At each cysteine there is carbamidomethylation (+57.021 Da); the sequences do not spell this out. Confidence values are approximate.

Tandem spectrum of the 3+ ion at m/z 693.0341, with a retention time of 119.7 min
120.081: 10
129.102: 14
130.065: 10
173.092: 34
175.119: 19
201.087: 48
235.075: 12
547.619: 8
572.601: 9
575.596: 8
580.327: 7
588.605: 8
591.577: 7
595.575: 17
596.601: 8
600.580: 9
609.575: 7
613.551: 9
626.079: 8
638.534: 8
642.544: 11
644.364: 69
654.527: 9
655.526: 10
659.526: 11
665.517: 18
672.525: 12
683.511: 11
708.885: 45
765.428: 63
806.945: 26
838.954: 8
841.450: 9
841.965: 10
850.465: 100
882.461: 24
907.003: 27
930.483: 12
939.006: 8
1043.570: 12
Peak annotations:
y1 +R	175.119
y12²⁺	644.364
y13²⁺ +E	708.885
y14²⁺ +L	765.428
y15²⁺ +M[+15.9949]	838.954
y16²⁺ +S	882.461
y17²⁺ +I	939.006
b2 +AE	201.087
y8-NH3	930.483
y9-NH3	1043.570
y15-CH4SO²⁺	806.945
y16-CH4SO²⁺	850.465
y17-CH4SO²⁺	907.003
a2	173.092
int(SM[+15.9949])	235.075
Peptide call: AEISM[+15.9949]LEGAVLD[-18.0106]IRYGVSR, 30%; AEISM[+15.9949]LEGAVLDIRYGVS[-18.0106]R, 5%; anything else, 65%
These differ only in where the modification sits.

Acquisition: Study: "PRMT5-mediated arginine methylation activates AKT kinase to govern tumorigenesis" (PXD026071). Sampled organism(s): Homo sapiens. Protease for the digest: trypsin. MS/MS on Orbitrap Fusion Lumos, fragmentation by HCD.